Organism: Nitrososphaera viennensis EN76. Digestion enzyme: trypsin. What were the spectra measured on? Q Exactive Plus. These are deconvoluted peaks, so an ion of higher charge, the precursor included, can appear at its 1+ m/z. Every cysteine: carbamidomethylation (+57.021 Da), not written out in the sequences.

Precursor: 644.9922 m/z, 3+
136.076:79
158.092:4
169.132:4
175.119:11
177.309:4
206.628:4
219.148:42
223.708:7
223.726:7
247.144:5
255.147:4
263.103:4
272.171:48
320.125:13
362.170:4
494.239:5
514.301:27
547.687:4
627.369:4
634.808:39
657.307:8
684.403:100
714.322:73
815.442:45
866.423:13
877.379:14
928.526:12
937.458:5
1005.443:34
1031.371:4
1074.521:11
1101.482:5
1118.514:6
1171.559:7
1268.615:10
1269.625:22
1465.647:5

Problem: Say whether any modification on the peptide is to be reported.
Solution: None to report.

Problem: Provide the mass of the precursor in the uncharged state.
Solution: That works out to 1931.955 Da: (m/z − 1.00728) × 3.

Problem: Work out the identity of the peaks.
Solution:
- y1, 175.119
- y2, 272.171
- y4, 514.301
- y6, 684.403
- y7, 815.442
- y8, 928.526
- b4, 494.239
- b5, 657.307
- b6, 714.322
- b7, 877.379
- b8, 1005.443
- b9, 1118.514
- y1-NH3, 158.092
- y2-NH3, 255.147
- b9-NH3, 1101.482
- immonium Y, 136.076

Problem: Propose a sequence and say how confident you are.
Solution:
- HNLEYGYQLMGLIEPR [almost certain, 99%]

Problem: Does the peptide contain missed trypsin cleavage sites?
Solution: Missed sites: 0.